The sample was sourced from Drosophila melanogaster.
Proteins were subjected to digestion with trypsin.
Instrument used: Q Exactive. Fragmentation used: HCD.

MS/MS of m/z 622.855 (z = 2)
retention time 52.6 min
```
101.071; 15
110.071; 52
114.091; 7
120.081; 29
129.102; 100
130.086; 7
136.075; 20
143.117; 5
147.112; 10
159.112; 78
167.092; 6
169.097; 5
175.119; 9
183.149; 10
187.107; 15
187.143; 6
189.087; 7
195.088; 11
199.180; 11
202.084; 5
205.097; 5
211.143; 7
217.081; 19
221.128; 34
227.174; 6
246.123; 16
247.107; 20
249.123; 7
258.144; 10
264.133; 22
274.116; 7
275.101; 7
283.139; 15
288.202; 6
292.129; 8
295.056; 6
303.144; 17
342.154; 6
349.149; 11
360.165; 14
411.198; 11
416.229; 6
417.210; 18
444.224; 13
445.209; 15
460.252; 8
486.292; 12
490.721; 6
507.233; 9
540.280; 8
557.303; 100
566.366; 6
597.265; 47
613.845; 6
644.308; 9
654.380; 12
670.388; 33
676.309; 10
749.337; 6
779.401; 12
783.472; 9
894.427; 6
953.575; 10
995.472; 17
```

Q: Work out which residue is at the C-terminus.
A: Lysine (K).

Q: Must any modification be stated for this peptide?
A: Negative.

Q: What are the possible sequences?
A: QYGLILPGQQK
Est. probability: 99%

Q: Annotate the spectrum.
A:
y1	147.112
y4	460.252
y5	557.303
y6	670.388
y7	783.472
y9	953.575
b2	292.129
b3	349.149
y1-H2O	129.102
y1-NH3	130.086
y2-NH3	258.144
y5-NH3	540.280
b2-H2O	274.116
b2-NH3	275.101
b4-H2O	444.224
b4-NH3	445.209
a1	101.071
a2	264.133
precursor-H2O++	613.845
PGQ internal	283.139
PGQQ internal	411.198
immonium Y	136.075

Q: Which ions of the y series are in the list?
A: y1, y4, y5, y6, y7 and y9.

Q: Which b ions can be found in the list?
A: b2 and b3.